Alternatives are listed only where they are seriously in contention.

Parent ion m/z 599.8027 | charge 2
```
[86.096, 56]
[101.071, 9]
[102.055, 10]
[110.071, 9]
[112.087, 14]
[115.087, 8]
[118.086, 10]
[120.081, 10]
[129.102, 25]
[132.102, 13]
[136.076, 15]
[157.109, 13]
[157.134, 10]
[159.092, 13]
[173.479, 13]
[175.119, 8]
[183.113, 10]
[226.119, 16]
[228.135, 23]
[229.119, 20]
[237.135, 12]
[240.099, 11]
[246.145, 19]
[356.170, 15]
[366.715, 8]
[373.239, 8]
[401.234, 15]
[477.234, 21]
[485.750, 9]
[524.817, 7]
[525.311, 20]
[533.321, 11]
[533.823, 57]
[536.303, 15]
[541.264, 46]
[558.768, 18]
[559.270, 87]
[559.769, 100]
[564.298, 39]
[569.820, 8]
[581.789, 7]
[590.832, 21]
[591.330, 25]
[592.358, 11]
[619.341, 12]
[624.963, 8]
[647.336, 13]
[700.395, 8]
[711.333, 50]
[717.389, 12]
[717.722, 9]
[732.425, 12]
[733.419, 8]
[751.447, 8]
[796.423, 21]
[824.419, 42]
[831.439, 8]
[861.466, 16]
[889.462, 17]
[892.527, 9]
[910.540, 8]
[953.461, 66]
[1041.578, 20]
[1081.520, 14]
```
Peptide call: RMLYM[+15.9949]IEQV
Posterior probability: 0.99
Mods: oxidation on M5
Molecular formula: C52H87N13O15S2
Theoretical neutral mass: 1197.5886 Da
Precursor error: +1.9 ppm
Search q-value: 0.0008
Matched peaks:
y1: 118.09
y2: 246.15
b3: 401.23
b4: 564.30
b5: 711.33
b5++: 356.17
b6: 824.42
b7: 953.46
b7++: 477.23
b8: 1081.52
b8++: 541.26
y2-H2O: 228.14
y2-NH3: 229.12
b5-CH4SO: 647.34
b7-CH4SO: 889.46
a3: 373.24
a4: 536.30
a6: 796.42
L/I immonium: 86.10
Q immonium: 101.07
E immonium: 102.06
R-NH3 immonium: 112.09
Y immonium: 136.08

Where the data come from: The specimen is from Homo sapiens. The sample: run type: fraction series; strain: SK-N-MC expressing HLA-A*02:01; material: cells; health: Ewing sarcoma; treatment: interferon gamma; dose: 100 IU/mL; time: 24 h; extract: HLA class I peptides (bb7.2 immunoprecipitation); fraction: 6. The experiment did not involve protease digestion of the sample. Spectra from Orbitrap Fusion, fragmentation method HCD.